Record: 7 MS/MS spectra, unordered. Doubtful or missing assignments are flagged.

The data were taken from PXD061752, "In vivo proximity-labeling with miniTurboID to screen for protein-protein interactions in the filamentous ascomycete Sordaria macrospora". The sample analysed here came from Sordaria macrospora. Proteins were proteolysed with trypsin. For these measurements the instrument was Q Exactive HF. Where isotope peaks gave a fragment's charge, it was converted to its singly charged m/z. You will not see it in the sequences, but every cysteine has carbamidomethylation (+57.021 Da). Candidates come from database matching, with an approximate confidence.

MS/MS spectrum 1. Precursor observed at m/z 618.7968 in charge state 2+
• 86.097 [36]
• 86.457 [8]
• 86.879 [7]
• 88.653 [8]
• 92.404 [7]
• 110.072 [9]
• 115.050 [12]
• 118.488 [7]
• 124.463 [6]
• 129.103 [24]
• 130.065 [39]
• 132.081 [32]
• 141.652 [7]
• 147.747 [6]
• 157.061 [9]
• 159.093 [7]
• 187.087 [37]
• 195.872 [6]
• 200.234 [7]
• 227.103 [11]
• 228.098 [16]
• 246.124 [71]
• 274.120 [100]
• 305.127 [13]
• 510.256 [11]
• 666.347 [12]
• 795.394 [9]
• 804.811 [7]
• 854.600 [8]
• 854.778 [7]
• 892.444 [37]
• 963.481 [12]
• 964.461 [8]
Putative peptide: SWAPEGVSFEK
Confidence: firm, 99%
Other candidates: n/a
Modified residues: none
Precursor mass error: -2.6 ppm
Protein: serine--tRNA ligase (SMACR_07013, A0A8S8ZA81)
Location: 142-152
Observed mass: 1235.579 Da
Order taken from the database: S1-W2, G6-V7, S8-K11
Identified fragments:
274.120,b(2)
246.124,a(2)
892.444,y(8)
129.103,y(1)-H2O
666.347,y(6)
963.481,y(9)
227.103,internal PE
510.256,y(4)
795.394,y(7)
159.093,Imm-W

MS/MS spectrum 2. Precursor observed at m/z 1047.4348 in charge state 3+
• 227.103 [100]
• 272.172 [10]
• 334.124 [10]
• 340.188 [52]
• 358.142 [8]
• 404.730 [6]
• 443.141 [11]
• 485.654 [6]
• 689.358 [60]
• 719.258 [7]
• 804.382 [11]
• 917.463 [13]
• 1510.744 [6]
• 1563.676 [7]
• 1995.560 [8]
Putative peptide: MAMPELPDDDEFWSDDDDVIDGAEKER
Confidence: tentative, 60%
Other candidates: n/a
Observed mass: 3139.283 Da
Identified fragments:
689.358,y(6)
340.188,internal PEL
917.463,y(8)
443.141,internal PDDD
804.382,y(7)
334.124,b(3)
358.142,internal MPE
1563.676,y(14)

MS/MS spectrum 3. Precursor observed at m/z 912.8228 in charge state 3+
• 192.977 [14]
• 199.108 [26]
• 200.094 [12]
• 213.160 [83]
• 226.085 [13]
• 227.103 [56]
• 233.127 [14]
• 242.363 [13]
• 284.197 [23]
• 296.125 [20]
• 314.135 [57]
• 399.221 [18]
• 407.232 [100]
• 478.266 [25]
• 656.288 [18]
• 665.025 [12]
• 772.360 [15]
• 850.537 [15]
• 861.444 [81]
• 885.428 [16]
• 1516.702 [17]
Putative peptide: VIAADPVGSILALPESLNDPNATAPYK
Confidence: tentative, 60%
Other candidates: n/a
Observed mass: 2735.447 Da
Identified fragments:
407.232,y(3)
213.160,b(2)
861.444,y(8)
314.135,internal PES
227.103,internal PE
199.108,internal PE-CO
478.266,y(4)
284.197,b(3)
296.125,internal PES-H2O
656.288,internal PESLND

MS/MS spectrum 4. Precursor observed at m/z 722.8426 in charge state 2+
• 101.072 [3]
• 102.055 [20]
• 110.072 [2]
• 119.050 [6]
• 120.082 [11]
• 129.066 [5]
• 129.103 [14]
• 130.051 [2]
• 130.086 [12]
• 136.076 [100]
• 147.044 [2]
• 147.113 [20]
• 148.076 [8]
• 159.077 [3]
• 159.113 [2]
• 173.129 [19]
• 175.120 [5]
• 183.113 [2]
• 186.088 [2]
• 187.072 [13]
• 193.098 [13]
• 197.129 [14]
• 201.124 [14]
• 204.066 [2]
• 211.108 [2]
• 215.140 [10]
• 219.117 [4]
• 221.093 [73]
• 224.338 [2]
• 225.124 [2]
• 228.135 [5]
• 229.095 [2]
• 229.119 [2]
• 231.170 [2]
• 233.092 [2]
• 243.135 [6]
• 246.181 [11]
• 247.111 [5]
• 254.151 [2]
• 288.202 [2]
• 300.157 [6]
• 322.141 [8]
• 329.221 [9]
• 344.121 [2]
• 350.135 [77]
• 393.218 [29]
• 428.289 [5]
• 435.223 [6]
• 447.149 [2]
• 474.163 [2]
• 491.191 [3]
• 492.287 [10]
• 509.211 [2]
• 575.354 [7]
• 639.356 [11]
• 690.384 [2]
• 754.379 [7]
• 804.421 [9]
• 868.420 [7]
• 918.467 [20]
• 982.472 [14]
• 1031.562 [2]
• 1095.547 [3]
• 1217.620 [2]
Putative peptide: YGEINNDFVM[+15.9949]VK
Confidence: firm, 99%
Other candidates: n/a
Modified residues: oxidation on M10
Precursor mass error: +0.2 ppm
Protein: Large ribosomal subunit protein uL3 (SMACR_04198, A0A8S8ZHN6)
Location: 315-326
Observed mass: 1443.671 Da
Order taken from the database: Y1-G2
Identified fragments:
136.076,Imm-Y
350.135,b(3)
221.093,b(2)
393.218,y(3)
147.113,y(1)
102.055,Imm-E
918.467,y(8)-CH4SO
129.103,y(1)-H2O
982.472,y(8)
193.098,a(2)
187.072,internal GE
130.086,y(1)-NH3
120.082,Imm-F
639.356,y(5)
246.181,y(2)
215.140,internal EI-CO
492.287,y(4)
329.221,y(3)-CH4SO
322.141,a(3)
575.354,y(5)-CH4SO
754.379,y(6)
868.420,y(7)
243.135,internal EI
300.157,internal GEI
247.111,internal VM[+15.9949]
228.135,internal IN
428.289,y(4)-CH4SO
219.117,internal VM[+15.9949]-CO
159.077,internal GE-CO
1095.547,y(9)
491.191,internal NNDF
344.121,internal NND
690.384,y(6)-CH4SO
229.095,internal NN
225.124,internal EI-H2O
1217.620,y(11)-CH4SO
509.211,internal DFVM[+15.9949]

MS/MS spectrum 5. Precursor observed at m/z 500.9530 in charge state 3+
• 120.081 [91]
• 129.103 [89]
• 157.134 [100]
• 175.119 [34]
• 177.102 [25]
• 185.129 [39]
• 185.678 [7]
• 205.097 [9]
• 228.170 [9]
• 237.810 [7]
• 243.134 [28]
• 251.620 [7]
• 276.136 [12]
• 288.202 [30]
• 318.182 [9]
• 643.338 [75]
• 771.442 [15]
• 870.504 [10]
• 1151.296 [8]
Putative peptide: LAGFLEVKPEELR
Confidence: firm, 99%
Other candidates: n/a
Modified residues: none
Precursor mass error: +1.6 ppm
Protein: Eukaryotic translation initiation factor 3 subunit L (SMACR_00095, A0A8S8ZTP2)
Location: 398-410
Observed mass: 1499.837 Da
Order taken from the database: L1-A2, G3-E6, P9-E11
Identified fragments:
157.134,a(2)
120.081,Imm-F
643.338,y(5)
185.129,b(2)
175.119,y(1)
288.202,y(2)
243.134,internal LE
177.102,internal GF-CO
771.442,y(6)
276.136,internal AGF
870.504,y(7)
228.170,internal VK
318.182,internal GFL
205.097,internal GF

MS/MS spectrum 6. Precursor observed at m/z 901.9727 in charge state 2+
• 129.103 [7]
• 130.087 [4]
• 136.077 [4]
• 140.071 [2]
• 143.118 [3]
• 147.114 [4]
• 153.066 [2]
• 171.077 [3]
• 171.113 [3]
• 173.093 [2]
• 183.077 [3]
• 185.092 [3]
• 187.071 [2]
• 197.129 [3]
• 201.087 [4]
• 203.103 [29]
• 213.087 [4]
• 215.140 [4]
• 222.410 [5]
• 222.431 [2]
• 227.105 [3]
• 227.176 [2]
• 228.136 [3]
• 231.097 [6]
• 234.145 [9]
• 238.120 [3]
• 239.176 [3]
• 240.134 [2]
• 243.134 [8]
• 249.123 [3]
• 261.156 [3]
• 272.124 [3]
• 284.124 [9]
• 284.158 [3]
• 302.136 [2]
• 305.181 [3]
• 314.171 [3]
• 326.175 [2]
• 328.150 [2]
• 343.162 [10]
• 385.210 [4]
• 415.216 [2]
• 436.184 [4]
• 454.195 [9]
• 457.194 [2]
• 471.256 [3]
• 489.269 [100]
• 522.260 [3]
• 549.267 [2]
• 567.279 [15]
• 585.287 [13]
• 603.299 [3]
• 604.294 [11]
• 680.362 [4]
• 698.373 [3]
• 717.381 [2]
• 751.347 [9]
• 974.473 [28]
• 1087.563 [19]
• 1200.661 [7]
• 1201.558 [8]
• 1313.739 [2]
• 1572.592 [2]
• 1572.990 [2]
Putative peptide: EATSTLILAGEIDPSASK
Confidence: firm, 99%
Other candidates: n/a
Modified residues: none
Precursor mass error: -0.0 ppm
Protein: SGT1 protein (SMACR_03192, A0A8S9A196)
Location: 297-314
Observed mass: 1801.931 Da
Order taken from the database: E1-A2, S4-T5, A9-E11, P14-S15
Identified fragments:
489.269,y(5)
974.473,y(10)
1087.563,y(11)
585.287,b(6)-H2O
604.294,y(6)
343.162,internal PSAS
234.145,y(2)
284.124,b(3)-H2O
243.134,internal EI
1200.661,y(12)
129.103,y(1)-H2O
147.114,y(1)
215.140,internal TL
201.087,b(2)
213.087,internal DP
130.087,y(1)-NH3
471.256,y(5)-H2O
197.129,internal TL-H2O
305.181,y(3)
603.299,b(6)
698.373,b(7)-H2O
185.092,internal PS
183.077,b(2)-H2O
173.093,a(2)
717.381,y(7)
1313.739,y(13)
302.136,b(3)
187.071,internal GE
227.176,internal LI

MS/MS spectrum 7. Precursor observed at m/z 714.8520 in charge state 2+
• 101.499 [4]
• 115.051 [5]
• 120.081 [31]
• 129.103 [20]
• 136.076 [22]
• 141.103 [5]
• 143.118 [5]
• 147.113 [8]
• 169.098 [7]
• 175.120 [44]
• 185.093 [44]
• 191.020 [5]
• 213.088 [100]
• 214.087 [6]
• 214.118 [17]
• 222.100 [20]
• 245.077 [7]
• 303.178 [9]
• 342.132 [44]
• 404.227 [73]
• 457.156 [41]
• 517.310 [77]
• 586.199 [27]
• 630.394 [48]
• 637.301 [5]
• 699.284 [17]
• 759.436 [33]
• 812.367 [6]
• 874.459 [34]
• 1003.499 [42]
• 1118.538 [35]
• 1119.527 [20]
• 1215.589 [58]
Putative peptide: GGVPDEDEIITQR
Confidence: firm, 99%
Other candidates: n/a
Modified residues: none
Precursor mass error: +0.1 ppm
Protein: Calpain catalytic domain-containing protein (SMACR_04079, A0A8S8ZMG9)
Location: 621-633
Observed mass: 1427.689 Da
Order taken from the database: none
Identified fragments:
213.088,internal PD
517.310,y(4)
404.227,y(3)
1215.589,y(10)
630.394,y(5)
175.120,y(1)
185.093,internal PD-CO
342.132,internal PDE
1003.499,y(8)
457.156,internal PDED
1118.538,y(9)
874.459,y(7)
759.436,y(6)
586.199,internal PDEDE
214.118,b(3)
699.284,internal PDEDEI
303.178,y(2)
245.077,internal DE
115.051,b(2)